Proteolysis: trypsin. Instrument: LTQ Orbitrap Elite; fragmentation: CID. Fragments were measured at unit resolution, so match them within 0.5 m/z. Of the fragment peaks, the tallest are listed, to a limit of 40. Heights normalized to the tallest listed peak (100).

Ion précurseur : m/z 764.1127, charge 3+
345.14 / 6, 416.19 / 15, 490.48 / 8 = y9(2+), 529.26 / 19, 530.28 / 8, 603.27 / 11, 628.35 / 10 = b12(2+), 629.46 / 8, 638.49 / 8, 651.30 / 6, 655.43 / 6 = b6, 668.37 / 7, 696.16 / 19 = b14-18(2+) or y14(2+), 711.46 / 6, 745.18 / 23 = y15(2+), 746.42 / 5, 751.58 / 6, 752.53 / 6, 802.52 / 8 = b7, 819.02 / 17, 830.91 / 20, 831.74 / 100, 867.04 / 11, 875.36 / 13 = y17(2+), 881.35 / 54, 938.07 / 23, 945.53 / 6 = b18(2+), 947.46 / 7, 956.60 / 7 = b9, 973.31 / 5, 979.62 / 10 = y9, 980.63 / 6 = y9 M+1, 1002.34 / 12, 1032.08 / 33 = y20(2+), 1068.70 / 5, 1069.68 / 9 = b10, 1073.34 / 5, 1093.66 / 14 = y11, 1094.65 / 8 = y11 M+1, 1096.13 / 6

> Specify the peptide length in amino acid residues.
Its length is 22 residues.

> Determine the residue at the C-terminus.
Lysine, K.

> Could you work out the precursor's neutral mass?
The value is 2289.316 Da, the product of (m/z − 1.00728) and 3.

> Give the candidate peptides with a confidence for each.
1) KVNSLIFPGIQGGPLMHVIAAK	confident

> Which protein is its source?
Serine hydroxymethyltransferase (glyA, A0A1E7YLE4), residues 249 to 270.

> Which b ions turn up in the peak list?
b6, b7, b9, b10, b12 and b18.